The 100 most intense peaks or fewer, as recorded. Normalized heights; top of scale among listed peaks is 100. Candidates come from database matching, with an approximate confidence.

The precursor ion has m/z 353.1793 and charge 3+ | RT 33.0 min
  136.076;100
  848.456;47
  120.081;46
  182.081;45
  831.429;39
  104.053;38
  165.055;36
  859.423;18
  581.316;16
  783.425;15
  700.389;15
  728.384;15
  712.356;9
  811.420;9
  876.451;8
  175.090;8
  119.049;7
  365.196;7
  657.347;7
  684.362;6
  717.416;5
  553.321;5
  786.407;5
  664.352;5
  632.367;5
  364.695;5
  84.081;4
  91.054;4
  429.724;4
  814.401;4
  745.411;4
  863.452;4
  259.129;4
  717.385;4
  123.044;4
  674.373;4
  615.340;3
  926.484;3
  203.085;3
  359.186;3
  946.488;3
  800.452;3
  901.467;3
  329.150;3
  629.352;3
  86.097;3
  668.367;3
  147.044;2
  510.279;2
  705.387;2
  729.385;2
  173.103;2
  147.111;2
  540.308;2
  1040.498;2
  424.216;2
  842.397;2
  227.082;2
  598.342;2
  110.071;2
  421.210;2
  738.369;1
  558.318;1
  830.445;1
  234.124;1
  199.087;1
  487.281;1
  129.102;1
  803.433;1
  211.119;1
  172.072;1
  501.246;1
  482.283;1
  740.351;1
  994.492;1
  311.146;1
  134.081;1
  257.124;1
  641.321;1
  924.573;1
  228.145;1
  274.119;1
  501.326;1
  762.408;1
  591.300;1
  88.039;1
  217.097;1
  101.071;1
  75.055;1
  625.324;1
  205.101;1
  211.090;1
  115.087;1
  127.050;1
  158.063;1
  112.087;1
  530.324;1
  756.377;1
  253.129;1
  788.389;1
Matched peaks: 182.08 y1 +Y | 329.15 y2 +F | 926.48 y8 | 203.09 b2 +MA | 359.19 b3 +R | 487.28 b4 +K | 558.32 b5 +A | 615.34 b6 +G | 365.20 b7²⁺ +N | 876.45 b8 +F | 540.31 b5-H2O | 712.36 b7-NH3 | 859.42 b8-NH3 | 429.72 b8-H2O²⁺ | 175.09 a2 | 530.32 a5 | 848.46 a8 | 172.07 int(GN) | 228.15 int(AR) | 84.08 Imm-K-NH3 | 104.05 Imm-M | 112.09 Imm-R-NH3 | 120.08 Imm-F | 136.08 Imm-Y
Peptide matches:
  MARKAGNFY (confidence 99%)
Mods: none; Chemical formula: C47H72N14O12S; Theoretical neutral mass: 1056.5175 Da; Backbone bonds with an ion: 8 of 8; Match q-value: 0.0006

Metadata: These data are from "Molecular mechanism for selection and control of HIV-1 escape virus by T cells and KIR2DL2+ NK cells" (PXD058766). Species listed for the study: Homo sapiens and Human immunodeficiency virus 1. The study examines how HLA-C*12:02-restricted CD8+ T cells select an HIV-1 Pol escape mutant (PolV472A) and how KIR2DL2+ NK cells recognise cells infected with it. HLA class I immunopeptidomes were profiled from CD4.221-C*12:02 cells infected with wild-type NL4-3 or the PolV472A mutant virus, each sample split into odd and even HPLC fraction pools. Experimental condition: strain: CD4.221-C*12:02; material: B lymphoblastoid cells; treatment: HIV-1 NL4-3 PolV472A infection; genotype: virus Pol V472A mutant; time: 3 days post infection; extract: HLA class I peptides (W6/32 immunoprecipitation); fraction: even fraction pool. The experiment did not involve protease digestion of the sample. Data were collected on Q Exactive HF.